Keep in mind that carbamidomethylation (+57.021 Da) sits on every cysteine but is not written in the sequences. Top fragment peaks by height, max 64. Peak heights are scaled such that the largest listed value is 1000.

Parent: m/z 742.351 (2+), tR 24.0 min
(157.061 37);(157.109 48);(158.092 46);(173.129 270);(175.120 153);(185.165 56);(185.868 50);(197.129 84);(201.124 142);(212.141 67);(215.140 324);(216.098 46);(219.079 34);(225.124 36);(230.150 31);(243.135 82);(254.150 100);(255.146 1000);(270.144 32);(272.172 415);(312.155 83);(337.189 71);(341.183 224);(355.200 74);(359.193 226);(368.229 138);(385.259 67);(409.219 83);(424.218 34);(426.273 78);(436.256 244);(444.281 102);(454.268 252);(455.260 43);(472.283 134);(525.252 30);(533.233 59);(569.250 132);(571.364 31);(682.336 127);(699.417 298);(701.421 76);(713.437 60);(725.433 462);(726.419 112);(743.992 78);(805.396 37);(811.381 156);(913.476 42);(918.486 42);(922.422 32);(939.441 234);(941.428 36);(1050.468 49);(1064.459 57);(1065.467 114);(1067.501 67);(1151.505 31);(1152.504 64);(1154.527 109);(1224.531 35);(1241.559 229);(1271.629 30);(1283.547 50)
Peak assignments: 175.120 is y1 +R, 409.219 is y3 +SF, 569.250 is y4 +C, 682.336 is y5 +L, 811.381 is y6 +E, 939.441 is y7 +Q, 1067.501 is y8 +Q, 1154.527 is y9 +S, 1241.559 is y10 +S, 243.135 is b2 +EI, 157.109 is y1-H2O, 158.092 is y1-NH3, 922.422 is y7-NH3, 1050.468 is y8-NH3, 525.252 is y8-H2O^2, 1224.531 is y10-NH3, 225.124 is b2-H2O, 312.155 is b3-H2O, 215.140 is a2
Candidates, best first:
* EISSQQELCSFR [99%]
Calculated mass: 1482.6773 Da
Explained intensity: 26%
Backbone bonds with an ion: 9 of 11
Observed mass: 1482.687 Da

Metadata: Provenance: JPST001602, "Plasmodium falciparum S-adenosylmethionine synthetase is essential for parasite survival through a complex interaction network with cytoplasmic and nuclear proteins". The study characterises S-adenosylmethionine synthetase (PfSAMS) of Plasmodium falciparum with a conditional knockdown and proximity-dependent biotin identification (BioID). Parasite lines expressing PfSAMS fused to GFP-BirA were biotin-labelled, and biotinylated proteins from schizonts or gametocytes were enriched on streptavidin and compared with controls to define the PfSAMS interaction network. Protease used: trypsin. Fragmented by HCD.